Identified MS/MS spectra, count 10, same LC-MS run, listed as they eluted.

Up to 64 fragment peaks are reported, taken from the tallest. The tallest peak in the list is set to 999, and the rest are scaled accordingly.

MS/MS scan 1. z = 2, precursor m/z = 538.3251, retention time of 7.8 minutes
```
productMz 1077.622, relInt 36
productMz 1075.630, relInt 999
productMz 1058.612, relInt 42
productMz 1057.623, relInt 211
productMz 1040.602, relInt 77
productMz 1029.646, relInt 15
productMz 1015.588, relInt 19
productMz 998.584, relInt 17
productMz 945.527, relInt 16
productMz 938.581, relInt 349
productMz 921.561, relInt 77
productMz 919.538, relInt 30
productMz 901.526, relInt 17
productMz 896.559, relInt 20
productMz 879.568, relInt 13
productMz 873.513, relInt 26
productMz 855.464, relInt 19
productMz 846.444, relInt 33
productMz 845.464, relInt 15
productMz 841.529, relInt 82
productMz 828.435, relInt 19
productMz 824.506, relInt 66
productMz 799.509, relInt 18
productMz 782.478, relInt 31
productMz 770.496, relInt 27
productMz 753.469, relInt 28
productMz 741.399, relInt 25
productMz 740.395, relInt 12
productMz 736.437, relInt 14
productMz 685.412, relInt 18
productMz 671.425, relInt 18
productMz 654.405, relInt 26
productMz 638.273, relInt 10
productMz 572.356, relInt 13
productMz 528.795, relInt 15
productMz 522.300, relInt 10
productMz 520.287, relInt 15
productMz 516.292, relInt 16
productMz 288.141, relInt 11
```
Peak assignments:
* 288.141 = b3-H2O
* 572.356 = y4
* 654.405 = y5-NH3
* 671.425 = y5
* 753.469 = y6-NH3
* 770.496 = y6
* 824.506 = y7-NH3
* 841.529 = y7
* 901.526 = b8
* 921.561 = y8-NH3
* 938.581 = y8
* 1075.630 = precursor
Leading candidate: HPAVVIRQR (0.99)
Calculated monoisotopic mass: 1074.6410 Da
Backbone bonds with an ion: 6 of 8
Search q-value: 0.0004

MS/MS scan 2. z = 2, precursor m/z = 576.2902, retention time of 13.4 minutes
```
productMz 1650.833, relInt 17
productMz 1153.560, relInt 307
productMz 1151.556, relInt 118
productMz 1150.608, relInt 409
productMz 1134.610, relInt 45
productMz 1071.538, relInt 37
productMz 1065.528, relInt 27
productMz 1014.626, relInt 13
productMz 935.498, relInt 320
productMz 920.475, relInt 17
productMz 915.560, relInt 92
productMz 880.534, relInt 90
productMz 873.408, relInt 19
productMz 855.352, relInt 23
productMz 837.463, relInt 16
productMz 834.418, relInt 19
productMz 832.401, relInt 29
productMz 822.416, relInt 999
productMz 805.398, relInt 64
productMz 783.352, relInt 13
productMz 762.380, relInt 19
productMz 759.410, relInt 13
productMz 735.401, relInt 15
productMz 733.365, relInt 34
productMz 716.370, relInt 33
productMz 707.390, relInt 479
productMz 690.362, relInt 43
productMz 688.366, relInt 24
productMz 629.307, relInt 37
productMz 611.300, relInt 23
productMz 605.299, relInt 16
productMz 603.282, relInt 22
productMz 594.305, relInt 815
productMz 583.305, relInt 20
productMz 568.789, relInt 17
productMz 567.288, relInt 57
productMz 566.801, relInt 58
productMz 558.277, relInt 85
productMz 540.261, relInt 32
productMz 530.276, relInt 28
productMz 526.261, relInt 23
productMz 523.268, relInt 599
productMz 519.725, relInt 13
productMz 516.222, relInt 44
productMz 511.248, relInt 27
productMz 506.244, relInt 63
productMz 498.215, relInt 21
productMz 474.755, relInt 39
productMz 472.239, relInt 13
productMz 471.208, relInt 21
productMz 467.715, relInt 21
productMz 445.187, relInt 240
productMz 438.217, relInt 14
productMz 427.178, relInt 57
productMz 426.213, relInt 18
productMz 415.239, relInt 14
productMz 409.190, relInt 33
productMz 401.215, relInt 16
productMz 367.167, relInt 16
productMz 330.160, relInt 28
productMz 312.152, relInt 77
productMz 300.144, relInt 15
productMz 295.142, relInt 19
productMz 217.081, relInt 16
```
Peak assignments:
* 217.081 = b2
* 295.142 = y2-NH3
* 312.152 = b3-H2O
* 330.160 = b3
* 409.190 = y3-NH3
* 426.213 = y3
* 427.178 = b4-H2O
* 445.187 = b4
* 506.244 = y4-NH3
* 523.268 = y4
* 530.276 = a5
* 540.261 = b5-H2O
* 558.277 = b5
* 567.288 = precursor-H2O^2
* 594.305 = y5
* 611.300 = b6-H2O
* 629.307 = b6
* 690.362 = y6-NH3
* 707.390 = y6
* 805.398 = y7-NH3
* 822.416 = y7
* 935.498 = y8
* 1151.556 = precursor
Leading candidate: DTIDIAPNHR (0.99)
Calculated monoisotopic mass: 1150.5731 Da
Backbone bonds with an ion: 6 of 9
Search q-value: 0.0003

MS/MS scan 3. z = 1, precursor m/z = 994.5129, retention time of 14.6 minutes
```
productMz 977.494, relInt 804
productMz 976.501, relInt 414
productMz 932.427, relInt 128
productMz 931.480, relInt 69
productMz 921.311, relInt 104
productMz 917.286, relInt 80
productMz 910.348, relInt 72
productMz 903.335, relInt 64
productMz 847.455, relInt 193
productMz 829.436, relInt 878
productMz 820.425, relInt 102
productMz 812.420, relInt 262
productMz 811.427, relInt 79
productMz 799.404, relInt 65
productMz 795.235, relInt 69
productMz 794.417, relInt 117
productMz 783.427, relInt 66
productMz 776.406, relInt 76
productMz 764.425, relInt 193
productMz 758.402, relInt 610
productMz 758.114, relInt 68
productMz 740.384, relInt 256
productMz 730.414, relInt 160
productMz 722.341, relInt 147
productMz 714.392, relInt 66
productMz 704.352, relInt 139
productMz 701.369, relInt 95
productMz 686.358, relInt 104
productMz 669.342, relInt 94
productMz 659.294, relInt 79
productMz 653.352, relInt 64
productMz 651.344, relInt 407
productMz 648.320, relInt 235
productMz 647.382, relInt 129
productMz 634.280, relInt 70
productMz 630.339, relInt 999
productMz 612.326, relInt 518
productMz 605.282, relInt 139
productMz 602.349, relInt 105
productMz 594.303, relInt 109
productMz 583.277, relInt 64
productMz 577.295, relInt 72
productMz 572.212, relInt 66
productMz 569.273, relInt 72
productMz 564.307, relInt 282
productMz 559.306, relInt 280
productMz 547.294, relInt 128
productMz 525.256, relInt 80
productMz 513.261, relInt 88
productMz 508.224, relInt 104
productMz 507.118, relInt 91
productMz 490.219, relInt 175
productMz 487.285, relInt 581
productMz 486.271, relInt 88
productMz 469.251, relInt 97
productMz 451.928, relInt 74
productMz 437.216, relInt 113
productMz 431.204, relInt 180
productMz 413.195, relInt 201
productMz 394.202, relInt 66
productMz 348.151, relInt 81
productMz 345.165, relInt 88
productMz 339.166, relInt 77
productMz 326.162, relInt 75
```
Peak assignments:
* 413.195 = b4-H2O
* 431.204 = b4
* 547.294 = y5-NH3
* 559.306 = b5
* 564.307 = y5
* 602.349 = a6
* 612.326 = b6-H2O
* 630.339 = b6
* 651.344 = y6
* 730.414 = a7
* 740.384 = b7-H2O
* 758.402 = b7
* 764.425 = y7
* 811.427 = b8-H2O
* 812.420 = b8-NH3
* 829.436 = b8
* 847.455 = y8-H2O
* 976.501 = precursor-H2O
* 977.494 = precursor-NH3
Leading candidate: ETISKAQAF (0.99)
Calculated monoisotopic mass: 993.5131 Da
Backbone bonds with an ion: 7 of 8
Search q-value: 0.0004

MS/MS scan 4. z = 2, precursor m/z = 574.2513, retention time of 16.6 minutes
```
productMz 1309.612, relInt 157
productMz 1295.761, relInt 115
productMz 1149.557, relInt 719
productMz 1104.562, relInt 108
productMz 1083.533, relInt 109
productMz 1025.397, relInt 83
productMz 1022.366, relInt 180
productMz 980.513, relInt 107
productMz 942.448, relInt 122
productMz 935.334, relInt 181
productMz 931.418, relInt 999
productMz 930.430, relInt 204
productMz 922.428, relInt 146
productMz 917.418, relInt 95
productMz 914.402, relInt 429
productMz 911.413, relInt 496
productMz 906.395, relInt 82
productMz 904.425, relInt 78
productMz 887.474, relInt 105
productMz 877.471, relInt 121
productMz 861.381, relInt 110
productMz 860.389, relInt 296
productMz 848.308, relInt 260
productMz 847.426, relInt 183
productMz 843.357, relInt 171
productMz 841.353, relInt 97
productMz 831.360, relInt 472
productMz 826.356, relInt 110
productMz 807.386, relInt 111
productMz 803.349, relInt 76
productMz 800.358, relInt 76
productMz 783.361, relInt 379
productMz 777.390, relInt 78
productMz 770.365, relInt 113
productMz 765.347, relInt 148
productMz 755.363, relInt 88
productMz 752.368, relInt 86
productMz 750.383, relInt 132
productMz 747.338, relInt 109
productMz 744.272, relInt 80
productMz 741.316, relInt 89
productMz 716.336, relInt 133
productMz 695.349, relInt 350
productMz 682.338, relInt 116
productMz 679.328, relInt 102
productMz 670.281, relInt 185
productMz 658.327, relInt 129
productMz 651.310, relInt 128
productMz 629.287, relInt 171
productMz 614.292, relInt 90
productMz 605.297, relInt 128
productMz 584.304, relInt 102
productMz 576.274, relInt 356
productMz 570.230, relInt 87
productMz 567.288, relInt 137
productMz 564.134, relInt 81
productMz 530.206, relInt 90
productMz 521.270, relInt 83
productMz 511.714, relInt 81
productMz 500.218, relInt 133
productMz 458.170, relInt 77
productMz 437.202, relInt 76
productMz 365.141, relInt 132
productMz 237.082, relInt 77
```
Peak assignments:
* 237.082 = y2
* 365.141 = y3
* 670.281 = b7
* 716.336 = y6
* 755.363 = a8
* 765.347 = b8-H2O
* 783.361 = b8
* 803.349 = y7
* 843.357 = y8-NH3
* 860.389 = y8
* 861.381 = y8 M+1
* 911.413 = b9
* 914.402 = y9-NH3
* 931.418 = y9
Leading candidate: SEAGSHTLQSM (0.99)
Calculated monoisotopic mass: 1146.4975 Da
Backbone bonds with an ion: 7 of 10
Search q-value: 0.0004

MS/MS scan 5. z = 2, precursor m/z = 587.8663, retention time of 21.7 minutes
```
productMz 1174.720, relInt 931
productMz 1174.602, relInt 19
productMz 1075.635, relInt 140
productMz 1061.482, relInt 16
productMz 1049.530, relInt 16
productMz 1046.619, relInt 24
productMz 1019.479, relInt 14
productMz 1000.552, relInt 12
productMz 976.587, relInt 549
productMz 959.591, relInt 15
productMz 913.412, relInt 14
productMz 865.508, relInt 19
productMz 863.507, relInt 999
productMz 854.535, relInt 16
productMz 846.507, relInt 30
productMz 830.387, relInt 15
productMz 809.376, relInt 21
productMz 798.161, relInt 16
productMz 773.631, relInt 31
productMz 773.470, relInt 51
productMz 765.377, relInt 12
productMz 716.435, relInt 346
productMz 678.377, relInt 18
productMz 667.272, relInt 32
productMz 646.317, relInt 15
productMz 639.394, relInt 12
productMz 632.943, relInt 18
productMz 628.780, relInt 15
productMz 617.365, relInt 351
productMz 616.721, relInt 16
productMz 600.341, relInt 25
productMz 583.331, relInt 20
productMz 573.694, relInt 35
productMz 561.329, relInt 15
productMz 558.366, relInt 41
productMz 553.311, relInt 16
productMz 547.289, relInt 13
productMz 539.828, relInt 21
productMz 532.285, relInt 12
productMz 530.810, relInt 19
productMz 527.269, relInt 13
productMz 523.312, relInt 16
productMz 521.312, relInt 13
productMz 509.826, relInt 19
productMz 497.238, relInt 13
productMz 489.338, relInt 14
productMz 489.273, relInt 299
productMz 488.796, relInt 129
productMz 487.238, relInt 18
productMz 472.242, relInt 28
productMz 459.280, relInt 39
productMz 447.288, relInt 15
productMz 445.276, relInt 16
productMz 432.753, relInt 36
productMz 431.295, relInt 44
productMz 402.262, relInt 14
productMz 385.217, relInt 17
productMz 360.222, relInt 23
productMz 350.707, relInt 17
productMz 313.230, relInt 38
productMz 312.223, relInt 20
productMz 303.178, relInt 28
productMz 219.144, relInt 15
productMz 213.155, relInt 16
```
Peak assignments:
* 213.155 = int VI
* 303.178 = y2
* 312.223 = b3
* 360.222 = int VIF
* 385.217 = y3-NH3
* 431.295 = a4
* 459.280 = b4
* 472.242 = y4-NH3
* 488.796 = y8^2
* 489.273 = y4
* 558.366 = b5
* 600.341 = y5-NH3
* 617.365 = y5
* 716.435 = y6
* 773.470 = b7
* 846.507 = y7-NH3
* 854.535 = b8-H2O
* 863.507 = y7
* 959.591 = y8-NH3
* 976.587 = y8
* 1075.635 = y9
* 1174.720 = precursor
Leading candidate: VVIFVKSVQR (0.99)
Calculated monoisotopic mass: 1173.7234 Da
Backbone bonds with an ion: 8 of 9
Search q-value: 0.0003

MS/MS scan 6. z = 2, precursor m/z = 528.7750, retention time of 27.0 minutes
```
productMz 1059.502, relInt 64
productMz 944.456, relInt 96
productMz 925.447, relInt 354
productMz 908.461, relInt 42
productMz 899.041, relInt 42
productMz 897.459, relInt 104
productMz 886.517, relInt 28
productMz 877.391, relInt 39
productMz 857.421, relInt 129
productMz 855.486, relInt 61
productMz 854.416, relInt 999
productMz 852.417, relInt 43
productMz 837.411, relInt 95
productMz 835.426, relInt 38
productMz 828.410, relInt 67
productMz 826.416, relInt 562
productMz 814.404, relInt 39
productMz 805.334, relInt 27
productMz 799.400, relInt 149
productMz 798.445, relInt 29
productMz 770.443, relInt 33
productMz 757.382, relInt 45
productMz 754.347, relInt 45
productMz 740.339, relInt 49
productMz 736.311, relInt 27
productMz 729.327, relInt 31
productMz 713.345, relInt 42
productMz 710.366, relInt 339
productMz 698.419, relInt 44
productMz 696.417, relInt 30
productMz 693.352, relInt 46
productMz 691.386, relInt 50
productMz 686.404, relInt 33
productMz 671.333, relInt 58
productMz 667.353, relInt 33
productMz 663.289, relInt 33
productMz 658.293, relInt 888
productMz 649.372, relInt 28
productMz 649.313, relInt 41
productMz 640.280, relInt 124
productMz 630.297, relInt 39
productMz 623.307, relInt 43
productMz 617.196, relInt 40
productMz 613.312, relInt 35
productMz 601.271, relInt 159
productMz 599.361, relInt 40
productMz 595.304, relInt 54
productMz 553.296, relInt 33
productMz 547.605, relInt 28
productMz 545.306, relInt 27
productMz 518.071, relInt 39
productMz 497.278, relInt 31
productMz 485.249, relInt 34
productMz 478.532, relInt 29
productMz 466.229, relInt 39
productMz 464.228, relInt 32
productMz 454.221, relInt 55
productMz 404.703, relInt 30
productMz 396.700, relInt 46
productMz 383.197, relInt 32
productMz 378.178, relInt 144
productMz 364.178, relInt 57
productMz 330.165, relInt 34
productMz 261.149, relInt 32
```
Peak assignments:
* 378.178 = b7^2
* 454.221 = b9-H2O^2
* 466.229 = int PDGPV
* 553.296 = y6-H2O
* 601.271 = b5
* 630.297 = a6
* 640.280 = b6-H2O
* 658.293 = b6
* 799.400 = y8
* 826.416 = a8
* 854.416 = b8
* 897.459 = a9
* 925.447 = b9
Leading candidate: TRMPDGPVAL (0.99)
Calculated monoisotopic mass: 1055.5434 Da
Backbone bonds with an ion: 6 of 9
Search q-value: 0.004

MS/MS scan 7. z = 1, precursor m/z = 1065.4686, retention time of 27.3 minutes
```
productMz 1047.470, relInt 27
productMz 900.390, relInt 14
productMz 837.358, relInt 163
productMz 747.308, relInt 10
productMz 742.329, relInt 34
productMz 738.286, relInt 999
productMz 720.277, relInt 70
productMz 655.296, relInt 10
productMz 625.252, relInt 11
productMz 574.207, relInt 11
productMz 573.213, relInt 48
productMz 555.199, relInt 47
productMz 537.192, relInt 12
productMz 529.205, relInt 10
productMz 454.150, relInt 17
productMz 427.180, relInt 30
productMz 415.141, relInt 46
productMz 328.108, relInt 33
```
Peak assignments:
* 328.108 = int PDD
* 415.141 = int PDDS
* 427.180 = int VPDD
* 573.213 = int PDDSGT
* 574.207 = int PDDSGT M+1
* 655.296 = b6
* 720.277 = y7-H2O
* 738.286 = y7
* 742.329 = b7
* 837.358 = y8
* 900.390 = b9
* 1047.470 = precursor-H2O
Leading candidate: EVVPDDSGTF (0.99)
Calculated monoisotopic mass: 1064.4662 Da
Backbone bonds with an ion: 5 of 9
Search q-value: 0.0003

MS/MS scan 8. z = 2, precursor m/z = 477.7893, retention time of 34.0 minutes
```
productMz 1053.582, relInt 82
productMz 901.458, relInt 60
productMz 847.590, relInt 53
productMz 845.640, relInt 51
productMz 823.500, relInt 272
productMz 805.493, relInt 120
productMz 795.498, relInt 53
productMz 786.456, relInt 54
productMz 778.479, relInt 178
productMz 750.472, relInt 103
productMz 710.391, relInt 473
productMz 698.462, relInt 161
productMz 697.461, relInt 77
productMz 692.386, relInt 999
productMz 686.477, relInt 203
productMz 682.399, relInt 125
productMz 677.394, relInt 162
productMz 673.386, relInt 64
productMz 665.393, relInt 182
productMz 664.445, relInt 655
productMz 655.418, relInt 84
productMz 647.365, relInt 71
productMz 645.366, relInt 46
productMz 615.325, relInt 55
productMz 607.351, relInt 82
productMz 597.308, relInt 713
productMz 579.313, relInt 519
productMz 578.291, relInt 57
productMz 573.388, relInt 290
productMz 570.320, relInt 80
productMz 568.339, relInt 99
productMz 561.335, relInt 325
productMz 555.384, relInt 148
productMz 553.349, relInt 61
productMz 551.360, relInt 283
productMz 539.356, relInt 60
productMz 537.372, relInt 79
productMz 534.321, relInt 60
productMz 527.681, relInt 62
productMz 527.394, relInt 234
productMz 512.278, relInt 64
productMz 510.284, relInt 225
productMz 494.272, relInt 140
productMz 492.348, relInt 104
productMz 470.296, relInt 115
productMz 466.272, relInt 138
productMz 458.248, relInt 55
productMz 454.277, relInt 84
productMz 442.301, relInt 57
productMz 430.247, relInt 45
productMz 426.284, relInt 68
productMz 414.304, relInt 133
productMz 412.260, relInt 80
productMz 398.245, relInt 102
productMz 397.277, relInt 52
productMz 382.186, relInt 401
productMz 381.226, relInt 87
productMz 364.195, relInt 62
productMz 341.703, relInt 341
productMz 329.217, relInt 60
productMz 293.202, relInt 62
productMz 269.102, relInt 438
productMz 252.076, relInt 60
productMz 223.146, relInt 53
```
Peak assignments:
* 269.102 = b2
* 329.217 = int IKS
* 382.186 = b3
* 412.260 = y7^2
* 442.301 = int IKSI
* 466.272 = int HIKS
* 510.284 = b4
* 555.384 = y5-H2O
* 573.388 = y5
* 579.313 = b5-H2O
* 597.308 = b5
* 682.399 = a6
* 686.477 = y6
* 692.386 = b6-H2O
* 710.391 = b6
* 823.500 = b7
Leading candidate: MHIKSIIL (0.99)
Calculated monoisotopic mass: 953.5732 Da
Backbone bonds with an ion: 7 of 7
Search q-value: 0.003

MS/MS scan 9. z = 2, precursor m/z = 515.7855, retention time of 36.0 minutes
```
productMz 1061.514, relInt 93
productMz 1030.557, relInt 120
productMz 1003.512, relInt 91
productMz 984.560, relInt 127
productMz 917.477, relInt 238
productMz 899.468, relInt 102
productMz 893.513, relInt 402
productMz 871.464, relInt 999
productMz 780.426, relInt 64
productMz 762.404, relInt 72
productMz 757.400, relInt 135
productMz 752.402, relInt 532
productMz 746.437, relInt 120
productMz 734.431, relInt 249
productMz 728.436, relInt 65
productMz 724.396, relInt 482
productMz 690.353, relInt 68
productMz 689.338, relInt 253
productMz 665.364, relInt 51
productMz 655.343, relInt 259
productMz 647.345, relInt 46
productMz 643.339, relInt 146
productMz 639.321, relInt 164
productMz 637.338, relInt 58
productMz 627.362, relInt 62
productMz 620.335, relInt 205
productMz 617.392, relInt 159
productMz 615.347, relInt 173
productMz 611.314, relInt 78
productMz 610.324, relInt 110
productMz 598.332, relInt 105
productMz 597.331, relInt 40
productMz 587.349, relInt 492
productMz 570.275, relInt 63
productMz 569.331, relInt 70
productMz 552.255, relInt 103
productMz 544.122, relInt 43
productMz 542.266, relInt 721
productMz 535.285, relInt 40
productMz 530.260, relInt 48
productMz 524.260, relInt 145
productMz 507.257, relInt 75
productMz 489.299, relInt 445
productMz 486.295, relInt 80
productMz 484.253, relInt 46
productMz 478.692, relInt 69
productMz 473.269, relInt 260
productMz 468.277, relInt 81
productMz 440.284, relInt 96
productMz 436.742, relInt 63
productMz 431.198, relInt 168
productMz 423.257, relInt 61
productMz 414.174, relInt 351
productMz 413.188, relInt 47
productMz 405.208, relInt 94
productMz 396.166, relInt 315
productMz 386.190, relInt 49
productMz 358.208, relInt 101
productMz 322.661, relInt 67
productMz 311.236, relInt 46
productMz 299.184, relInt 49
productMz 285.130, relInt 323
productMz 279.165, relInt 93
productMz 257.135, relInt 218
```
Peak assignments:
* 257.135 = a2
* 279.165 = y2
* 285.130 = b2
* 358.208 = int PLF
* 396.166 = b3-H2O
* 405.208 = int FEK
* 414.174 = b3
* 468.277 = int EKPL
* 486.295 = int KPLF
* 489.299 = y4
* 507.257 = precursor-NH3^2
* 524.260 = b4-H2O
* 542.266 = b4
* 617.392 = y5
* 639.321 = b5
* 724.396 = a6
* 728.436 = y6-H2O
* 746.437 = y6
* 752.402 = b6
* 871.464 = a7
* 893.513 = y7
* 899.468 = b7
* 1030.557 = precursor
Leading candidate: HFEKPLFL (0.99)
Calculated monoisotopic mass: 1029.5648 Da
Backbone bonds with an ion: 7 of 7
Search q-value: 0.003

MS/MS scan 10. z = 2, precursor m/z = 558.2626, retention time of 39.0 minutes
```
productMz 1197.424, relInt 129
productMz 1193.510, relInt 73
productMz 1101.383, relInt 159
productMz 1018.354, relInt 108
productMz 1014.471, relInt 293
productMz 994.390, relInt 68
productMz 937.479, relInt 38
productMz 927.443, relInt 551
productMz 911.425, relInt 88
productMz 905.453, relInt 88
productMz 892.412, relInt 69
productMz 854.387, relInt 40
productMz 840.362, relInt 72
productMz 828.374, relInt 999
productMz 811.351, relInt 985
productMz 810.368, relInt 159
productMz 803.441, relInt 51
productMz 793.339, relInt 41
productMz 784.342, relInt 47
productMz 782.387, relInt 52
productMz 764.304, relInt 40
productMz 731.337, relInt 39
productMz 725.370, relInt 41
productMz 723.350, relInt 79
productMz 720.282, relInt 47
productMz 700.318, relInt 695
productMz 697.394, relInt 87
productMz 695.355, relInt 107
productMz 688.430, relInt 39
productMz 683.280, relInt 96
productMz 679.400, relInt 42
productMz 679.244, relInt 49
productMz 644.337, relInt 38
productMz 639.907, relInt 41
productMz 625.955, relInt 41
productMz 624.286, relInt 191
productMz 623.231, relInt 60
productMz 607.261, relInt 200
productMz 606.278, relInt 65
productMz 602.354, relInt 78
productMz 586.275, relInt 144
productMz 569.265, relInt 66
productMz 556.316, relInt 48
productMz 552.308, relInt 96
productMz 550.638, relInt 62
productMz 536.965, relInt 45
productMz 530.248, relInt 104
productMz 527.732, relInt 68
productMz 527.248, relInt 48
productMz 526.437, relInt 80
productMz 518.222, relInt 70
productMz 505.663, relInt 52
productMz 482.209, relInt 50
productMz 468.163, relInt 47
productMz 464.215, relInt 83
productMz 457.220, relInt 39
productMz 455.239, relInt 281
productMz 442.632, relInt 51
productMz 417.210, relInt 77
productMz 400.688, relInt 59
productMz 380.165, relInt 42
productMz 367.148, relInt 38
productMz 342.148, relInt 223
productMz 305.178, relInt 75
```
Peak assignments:
* 342.148 = y2
* 455.239 = y3
* 464.215 = y7^2
* 530.248 = b5
* 586.275 = y4
* 683.280 = y5-NH3
* 700.318 = y5
* 811.351 = y6-NH3
* 828.374 = y6
* 911.425 = b8
* 927.443 = y7
* 1014.471 = y8
Leading candidate: TSVQNMLHW (0.99)
Calculated monoisotopic mass: 1114.5230 Da
Backbone bonds with an ion: 8 of 8
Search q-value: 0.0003

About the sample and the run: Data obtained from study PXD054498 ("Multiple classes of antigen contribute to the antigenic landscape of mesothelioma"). Material from Homo sapiens was analysed. Conditions of this sample: material: pleural effusion cells; clinical group: epithelioid malignant pleural mesothelioma; extract: HLA class I peptides (W6/32 immunoprecipitation). Data were acquired on peptides that had not been treated with a protease. Instrument | Bruker Daltonics timsTOF series.